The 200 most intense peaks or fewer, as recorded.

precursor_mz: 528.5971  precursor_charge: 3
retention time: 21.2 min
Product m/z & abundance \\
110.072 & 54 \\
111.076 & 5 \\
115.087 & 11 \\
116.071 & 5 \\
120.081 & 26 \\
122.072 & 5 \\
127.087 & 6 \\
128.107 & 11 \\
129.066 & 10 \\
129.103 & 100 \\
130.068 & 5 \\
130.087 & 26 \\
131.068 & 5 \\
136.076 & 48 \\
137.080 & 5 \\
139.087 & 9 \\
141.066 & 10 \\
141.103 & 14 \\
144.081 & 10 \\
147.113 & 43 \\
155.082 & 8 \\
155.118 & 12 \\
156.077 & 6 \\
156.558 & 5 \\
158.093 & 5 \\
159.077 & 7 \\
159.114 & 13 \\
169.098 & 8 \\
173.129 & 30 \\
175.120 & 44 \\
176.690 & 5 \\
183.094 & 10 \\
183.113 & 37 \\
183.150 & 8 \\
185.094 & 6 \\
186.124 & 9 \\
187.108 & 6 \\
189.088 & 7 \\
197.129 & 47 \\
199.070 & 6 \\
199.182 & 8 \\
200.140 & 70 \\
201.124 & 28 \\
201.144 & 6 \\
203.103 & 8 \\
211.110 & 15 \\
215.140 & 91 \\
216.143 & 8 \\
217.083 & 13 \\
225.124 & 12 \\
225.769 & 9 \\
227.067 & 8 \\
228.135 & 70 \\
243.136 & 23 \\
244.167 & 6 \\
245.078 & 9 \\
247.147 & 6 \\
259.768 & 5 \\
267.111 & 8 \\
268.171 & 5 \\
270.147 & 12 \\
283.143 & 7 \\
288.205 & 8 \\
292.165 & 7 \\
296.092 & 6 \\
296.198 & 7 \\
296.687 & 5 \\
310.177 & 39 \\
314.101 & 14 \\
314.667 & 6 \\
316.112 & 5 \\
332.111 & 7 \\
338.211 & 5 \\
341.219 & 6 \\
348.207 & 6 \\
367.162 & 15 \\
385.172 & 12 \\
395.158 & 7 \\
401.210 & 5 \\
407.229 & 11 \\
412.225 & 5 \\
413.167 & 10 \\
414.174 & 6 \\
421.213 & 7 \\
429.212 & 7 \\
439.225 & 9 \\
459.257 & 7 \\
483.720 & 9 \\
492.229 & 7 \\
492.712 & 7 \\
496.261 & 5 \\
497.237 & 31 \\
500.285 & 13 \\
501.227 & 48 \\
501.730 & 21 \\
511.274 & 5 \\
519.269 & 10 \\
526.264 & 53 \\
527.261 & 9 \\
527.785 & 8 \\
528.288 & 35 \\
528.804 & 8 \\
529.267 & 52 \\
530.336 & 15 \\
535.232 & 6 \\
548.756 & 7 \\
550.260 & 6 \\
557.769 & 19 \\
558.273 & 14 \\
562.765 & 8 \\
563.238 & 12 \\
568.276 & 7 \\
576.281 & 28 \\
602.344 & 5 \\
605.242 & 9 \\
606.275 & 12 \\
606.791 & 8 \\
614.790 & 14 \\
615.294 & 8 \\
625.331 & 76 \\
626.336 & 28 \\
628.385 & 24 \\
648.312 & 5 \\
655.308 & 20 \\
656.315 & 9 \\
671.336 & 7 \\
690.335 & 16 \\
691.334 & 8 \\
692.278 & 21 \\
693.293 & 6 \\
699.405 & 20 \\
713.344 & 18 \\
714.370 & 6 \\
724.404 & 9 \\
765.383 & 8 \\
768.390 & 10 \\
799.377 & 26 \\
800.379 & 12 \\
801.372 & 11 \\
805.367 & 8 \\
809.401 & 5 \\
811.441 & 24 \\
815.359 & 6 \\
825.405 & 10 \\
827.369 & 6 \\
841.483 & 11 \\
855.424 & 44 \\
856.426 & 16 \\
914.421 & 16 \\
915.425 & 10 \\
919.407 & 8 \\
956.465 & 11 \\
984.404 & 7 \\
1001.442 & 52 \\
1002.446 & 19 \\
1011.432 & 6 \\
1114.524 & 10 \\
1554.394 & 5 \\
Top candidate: ELLNISSNHHEYK (99%)
Modified residues: none
Formula: C69H106N20O23
Error: -2.8 ppm
Matched intensity: 34%
Bond coverage: 11 of 12
Order not fixed by the main ion series: E1-L2
Annotated peaks: 147.113 y1 | 310.177 y2 | 439.225 y3 | 576.281 y4 | 713.344 y5 | 827.369 y6 | 914.421 y7 | 1001.442 y8 | 501.227 y8(2+) | 1114.524 y9 | 557.769 y9(2+) | 614.790 y10(2+) | 671.336 y11(2+) | 243.136 b2 | 129.103 y1-18 | 130.087 y1-17 | 292.165 y2-18 | 421.213 y3-18 | 211.110 y3-18(2+) | 558.273 y4-18 | 984.404 y8-17 | 492.229 y8-18(2+) | 492.712 y8-17(2+) | 548.756 y9-18(2+) | 606.275 y10-17(2+) | 225.124 b2-18 | 338.211 b3-18 | 215.140 a2 | 341.219 int. LLN | 110.072 imm H | 136.076 imm Y | 111.076 imm H+i | 137.080 imm Y+i | 216.143 a2+i | 501.730 y8(2+)+i | 615.294 y10(2+)+i | 915.425 y7+i | 1002.446 y8+i

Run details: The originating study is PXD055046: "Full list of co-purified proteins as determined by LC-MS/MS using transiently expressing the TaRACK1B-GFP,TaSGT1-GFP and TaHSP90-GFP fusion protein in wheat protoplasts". Organism: Triticum aestivum. Experimental condition: material: protoplasts; genotype: transient expression of TaSGT1-GFP; treatment: bait TaSGT1-GFP; time: 16 h after transfection; extract: immunoprecipitation eluate. The enzyme used for digestion was trypsin. The peptide ions were fragmented by HCD.